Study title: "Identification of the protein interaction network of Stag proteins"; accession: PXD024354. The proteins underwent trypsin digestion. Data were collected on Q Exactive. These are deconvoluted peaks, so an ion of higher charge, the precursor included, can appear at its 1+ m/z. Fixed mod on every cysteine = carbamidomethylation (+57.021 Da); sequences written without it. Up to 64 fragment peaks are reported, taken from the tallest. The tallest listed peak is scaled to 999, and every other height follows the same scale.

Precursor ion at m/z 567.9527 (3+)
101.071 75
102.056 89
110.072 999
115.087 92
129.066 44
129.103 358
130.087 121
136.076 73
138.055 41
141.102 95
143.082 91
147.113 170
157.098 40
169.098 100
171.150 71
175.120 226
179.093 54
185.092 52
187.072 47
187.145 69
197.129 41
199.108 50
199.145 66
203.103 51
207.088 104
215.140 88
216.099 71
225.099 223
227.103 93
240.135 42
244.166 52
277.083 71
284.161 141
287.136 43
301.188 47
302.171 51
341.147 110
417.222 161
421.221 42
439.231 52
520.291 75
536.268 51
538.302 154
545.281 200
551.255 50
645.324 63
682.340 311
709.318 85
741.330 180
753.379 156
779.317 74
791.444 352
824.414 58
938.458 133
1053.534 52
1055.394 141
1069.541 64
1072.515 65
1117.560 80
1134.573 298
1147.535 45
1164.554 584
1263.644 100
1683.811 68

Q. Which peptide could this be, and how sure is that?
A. HSTIVPENAAHQGANR (0.99)

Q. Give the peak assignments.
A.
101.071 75 Q immonium
102.056 89 E immonium
110.072 999 H immonium
115.087 92 internal AA-CO
129.066 44 internal GA
129.103 358 unassigned
130.087 121 unassigned
136.076 73 unassigned
138.055 41 unassigned
141.102 95 unassigned
143.082 91 internal AA
147.113 170 unassigned
157.098 40 unassigned
169.098 100 unassigned
171.150 71 unassigned
175.120 226 y1+
179.093 54 unassigned
185.092 52 unassigned
187.072 47 unassigned
187.145 69 internal TI-CO
197.129 41 internal VP
199.108 50 internal PE-CO
199.145 66 unassigned
203.103 51 unassigned
207.088 104 b2-H2O+
215.140 88 internal TI
216.099 71 unassigned
225.099 223 b2+
227.103 93 internal PE
240.135 42 unassigned
244.166 52 unassigned
277.083 71 unassigned
284.161 141 internal STI-H2O
287.136 43 unassigned
301.188 47 unassigned
302.171 51 internal STI
341.147 110 internal PEN
417.222 161 y4+
421.221 42 b4-H2O+
439.231 52 b4+
520.291 75 b5-H2O+
536.268 51 unassigned
538.302 154 b5+
545.281 200 y5+
551.255 50 unassigned
645.324 63 unassigned
682.340 311 y6+
709.318 85 unassigned
741.330 180 unassigned
753.379 156 y7+
779.317 74 unassigned
791.444 352 unassigned
824.414 58 y8+
938.458 133 y9+
1053.534 52 unassigned
1055.394 141 unassigned
1069.541 64 unassigned
1072.515 65 unassigned
1117.560 80 unassigned
1134.573 298 unassigned
1147.535 45 y11-NH3+
1164.554 584 y11+
1263.644 100 unassigned
1683.811 68 unassigned